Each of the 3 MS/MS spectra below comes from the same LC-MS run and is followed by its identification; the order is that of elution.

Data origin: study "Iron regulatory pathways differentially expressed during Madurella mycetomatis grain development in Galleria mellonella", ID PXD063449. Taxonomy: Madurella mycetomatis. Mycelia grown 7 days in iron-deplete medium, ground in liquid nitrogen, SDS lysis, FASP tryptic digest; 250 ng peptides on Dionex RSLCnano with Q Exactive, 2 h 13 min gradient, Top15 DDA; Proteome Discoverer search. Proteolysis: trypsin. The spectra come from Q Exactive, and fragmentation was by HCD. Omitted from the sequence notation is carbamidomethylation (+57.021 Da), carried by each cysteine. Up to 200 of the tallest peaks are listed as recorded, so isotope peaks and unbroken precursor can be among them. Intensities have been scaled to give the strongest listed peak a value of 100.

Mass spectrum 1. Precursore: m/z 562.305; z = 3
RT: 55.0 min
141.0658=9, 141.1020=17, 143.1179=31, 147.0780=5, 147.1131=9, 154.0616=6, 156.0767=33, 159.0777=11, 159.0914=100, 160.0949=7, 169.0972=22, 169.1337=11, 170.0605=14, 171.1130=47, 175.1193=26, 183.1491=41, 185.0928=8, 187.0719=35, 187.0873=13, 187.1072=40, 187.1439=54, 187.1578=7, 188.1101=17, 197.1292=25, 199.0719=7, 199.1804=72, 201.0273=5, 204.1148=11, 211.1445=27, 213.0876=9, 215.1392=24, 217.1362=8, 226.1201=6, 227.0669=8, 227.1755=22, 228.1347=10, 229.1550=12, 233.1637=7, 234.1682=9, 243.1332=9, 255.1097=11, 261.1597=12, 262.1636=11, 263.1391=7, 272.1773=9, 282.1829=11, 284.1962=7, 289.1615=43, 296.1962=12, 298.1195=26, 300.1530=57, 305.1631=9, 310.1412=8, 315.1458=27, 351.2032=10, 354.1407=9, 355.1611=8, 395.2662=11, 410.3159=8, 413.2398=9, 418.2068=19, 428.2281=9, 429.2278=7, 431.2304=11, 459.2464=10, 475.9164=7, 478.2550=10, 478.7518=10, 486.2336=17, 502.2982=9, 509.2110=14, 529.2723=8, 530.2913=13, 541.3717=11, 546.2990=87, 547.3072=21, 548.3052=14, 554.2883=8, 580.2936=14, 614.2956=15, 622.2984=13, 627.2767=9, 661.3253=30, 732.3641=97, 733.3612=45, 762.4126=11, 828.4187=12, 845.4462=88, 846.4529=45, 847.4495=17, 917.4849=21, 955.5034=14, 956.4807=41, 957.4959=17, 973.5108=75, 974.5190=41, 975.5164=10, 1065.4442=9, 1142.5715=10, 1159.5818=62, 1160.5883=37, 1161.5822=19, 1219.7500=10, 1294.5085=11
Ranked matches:
1. ILGEIWQIADKENR | 99%
Formula: C75H121N21O23 | Protein: EH domain-containing and endocytosis protein 1 (MMYC01_202296, A0A175W8G0) | Taxon: Madurella mycetomatis | Residues whose order the peaks leave open: none
Annotated peaks: internal LG-CO 143.1179, internal GE-CO 159.0777, immonium W 159.0914, immonium W 13C 160.0949, internal LG 171.1130, y1 175.1193, internal GE 187.0719, a2 199.1804, internal EI-CO 215.1392, b2 227.1755, internal EI 243.1332, b3 284.1962, y2 289.1615, internal LGE 300.1530, internal WQ 315.1458, b4 413.2398, y3 418.2068, internal IWQ 428.2281, y8-H2O²⁺ 478.2550, internal GEIW 486.2336, y4-NH3 529.2723, y4 546.2990, y4 13C 547.3072, y4 13C2 548.3052, y9²⁺ 580.2936, y5 661.3253, y6 732.3641, y6 13C 733.3612, y7-NH3 828.4187, y7 845.4462, y7 13C 846.4529, y7 13C2 847.4495, y8-H2O 955.5034, y8-NH3 956.4807, y8 973.5108, y8 13C 974.5190, y8 13C2 975.5164, y9 1159.5818, y9 13C 1160.5883, y9 13C2 1161.5822

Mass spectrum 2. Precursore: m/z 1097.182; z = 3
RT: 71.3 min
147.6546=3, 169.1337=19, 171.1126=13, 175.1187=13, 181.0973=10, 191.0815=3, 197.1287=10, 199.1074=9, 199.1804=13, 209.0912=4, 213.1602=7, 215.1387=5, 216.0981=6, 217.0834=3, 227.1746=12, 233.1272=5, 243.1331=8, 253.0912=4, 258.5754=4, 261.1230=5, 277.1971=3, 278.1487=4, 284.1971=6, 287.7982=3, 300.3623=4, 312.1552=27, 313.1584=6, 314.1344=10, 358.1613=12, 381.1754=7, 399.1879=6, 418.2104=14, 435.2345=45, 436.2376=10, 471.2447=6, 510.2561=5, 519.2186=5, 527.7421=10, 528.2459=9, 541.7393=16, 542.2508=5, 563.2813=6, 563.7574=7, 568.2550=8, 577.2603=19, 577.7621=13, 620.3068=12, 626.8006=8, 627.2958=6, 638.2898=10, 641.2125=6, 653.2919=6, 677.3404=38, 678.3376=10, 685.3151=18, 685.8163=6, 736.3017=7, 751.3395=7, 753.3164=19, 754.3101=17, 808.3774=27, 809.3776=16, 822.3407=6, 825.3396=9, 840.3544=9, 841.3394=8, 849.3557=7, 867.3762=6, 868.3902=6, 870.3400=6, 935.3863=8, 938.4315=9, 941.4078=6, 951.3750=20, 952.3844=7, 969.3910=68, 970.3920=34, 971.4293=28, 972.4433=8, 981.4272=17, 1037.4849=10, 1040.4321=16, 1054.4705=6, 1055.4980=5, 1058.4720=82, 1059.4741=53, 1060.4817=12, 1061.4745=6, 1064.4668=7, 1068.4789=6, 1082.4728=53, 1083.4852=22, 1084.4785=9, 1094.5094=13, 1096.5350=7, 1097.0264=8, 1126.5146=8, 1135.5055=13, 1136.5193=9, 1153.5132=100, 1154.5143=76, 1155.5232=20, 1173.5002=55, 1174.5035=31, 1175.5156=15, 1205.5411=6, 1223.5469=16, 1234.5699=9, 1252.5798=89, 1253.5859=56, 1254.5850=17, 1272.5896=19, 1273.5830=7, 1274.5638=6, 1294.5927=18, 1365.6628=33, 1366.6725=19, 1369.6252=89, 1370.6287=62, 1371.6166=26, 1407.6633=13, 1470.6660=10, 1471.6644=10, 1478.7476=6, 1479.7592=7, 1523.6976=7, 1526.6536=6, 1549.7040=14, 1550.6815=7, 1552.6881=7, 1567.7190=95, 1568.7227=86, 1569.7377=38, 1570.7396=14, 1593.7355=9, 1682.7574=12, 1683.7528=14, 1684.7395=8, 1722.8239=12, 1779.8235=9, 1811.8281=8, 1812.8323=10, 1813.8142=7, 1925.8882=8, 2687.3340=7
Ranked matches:
1. SQLGDHDSEIAVIIEDPTPVDSYMGGQPYR | 99%
Formula: C142H217N37O51S | Protein: Phospholipase (MMYC01_206256, A0A175VY89) | Taxon: Madurella mycetomatis | Residues whose order the peaks leave open: S1-Q2, L3-H6, P19-V20, S22-Y23, G25-Q27, P28-Y29
Annotated peaks: internal PV-CO 169.1337, internal LG 171.1126, y1 175.1187, internal PT-H2O 181.0973, internal PV 197.1287, internal PT 199.1074, internal II-CO 199.1804, internal VI 213.1602, internal EI-CO 215.1387, b2 216.0981, internal SE 217.0834, internal II 227.1746, internal PY-CO 233.1272, internal EI 243.1331, internal DH 253.0912, internal PY 261.1230, internal IAV 284.1971, b3-NH3 312.1552, b3-NH3 13C 313.1584, internal DPT 314.1344, internal IED 358.1613, internal PVDS 399.1879, y3-NH3 418.2104, y3 435.2345, y3 13C 436.2376, internal IIED 471.2447, internal PTPVD 510.2561, b10²⁺ 541.7393, b11-H2O²⁺ 568.2550, b11²⁺ 577.2603, b11²⁺ 13C 577.7621, b12²⁺ 626.8006, b6 638.2898, y6 677.3404, y6 13C 678.3376, y12²⁺ 685.3151, y12²⁺ 13C 685.8163, b7 753.3164, y7 808.3774, y7 13C 809.3776, b8-H2O 822.3407, b8 840.3544, b9-H2O 951.3750, b9-H2O 13C 952.3844, b9 969.3910, b9 13C 970.3920, y9 1058.4720, y9 13C 1059.4741, y9 13C2 1060.4817, b10-H2O 1064.4668, b10 1082.4728, b10 13C 1083.4852, b11-H2O 1135.5055, b11 1153.5132, b11 13C 1154.5143, b11 13C2 1155.5232, y10 1173.5002, y10 13C 1174.5035, y10 13C2 1175.5156, b12-H2O 1234.5699, b12 1252.5798, b12 13C 1253.5859, b12 13C2 1254.5850, b13 1365.6628, b13 13C 1366.6725, y12 1369.6252, y12 13C 1370.6287, y13 1470.6660, y13 13C 1471.6644, b14 1478.7476, b14 13C 1479.7592, y14-H2O 1549.7040, y14-NH3 1550.6815, y14 1567.7190, y14 13C 1568.7227, y14 13C2 1569.7377, y14 13C3 1570.7396, y15 1682.7574, y15 13C 1683.7528, b16 1722.8239

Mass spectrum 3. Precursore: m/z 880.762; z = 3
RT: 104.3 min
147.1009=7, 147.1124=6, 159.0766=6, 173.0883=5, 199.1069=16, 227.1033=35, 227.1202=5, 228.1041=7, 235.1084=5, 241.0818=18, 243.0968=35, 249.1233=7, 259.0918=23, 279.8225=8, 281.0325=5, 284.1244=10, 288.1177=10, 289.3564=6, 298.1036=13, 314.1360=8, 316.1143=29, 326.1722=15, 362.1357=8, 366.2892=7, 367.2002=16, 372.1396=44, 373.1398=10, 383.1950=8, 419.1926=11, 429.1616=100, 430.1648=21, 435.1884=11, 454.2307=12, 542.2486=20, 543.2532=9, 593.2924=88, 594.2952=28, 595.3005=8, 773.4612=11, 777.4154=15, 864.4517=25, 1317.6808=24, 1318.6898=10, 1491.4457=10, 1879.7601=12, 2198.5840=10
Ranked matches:
1. [+42.0106]-AEEGLFSAEFLSPEVQSALPEGYK | 90%
Formula: C120H178N26O41 | Protein: Glucosamine 6-phosphate N-acetyltransferase (MMYC01_204020, A0A175W513) | Taxon: Madurella mycetomatis | Residues whose order the peaks leave open: A1-E2, F6-S12, P13-Q16, A18-L19, P20-E21, G22-Y23
Annotated peaks: y1 147.1124, internal SA 159.0766, internal PE-CO 199.1069, internal PE 227.1033, internal PE 13C 228.1041, internal FS 235.1084, internal EE-H2O 241.0818, b2 243.0968, internal EE 259.0918, internal PEG 284.1244, internal SAE 288.1177, internal EEG-H2O 298.1036, internal SPE 314.1360, internal EEG 316.1143, internal PEV 326.1722, y3 367.2002, b3 372.1396, b3 13C 373.1398, b4 429.1616, b4 13C 430.1648, internal FSAE 435.1884, internal PEVQ 454.2307, b5 542.2486, b5 13C 543.2532, y5 593.2924, y5 13C 594.2952, y5 13C2 595.3005, y7 777.4154, y8 864.4517, y12 1317.6808, y12 13C 1318.6898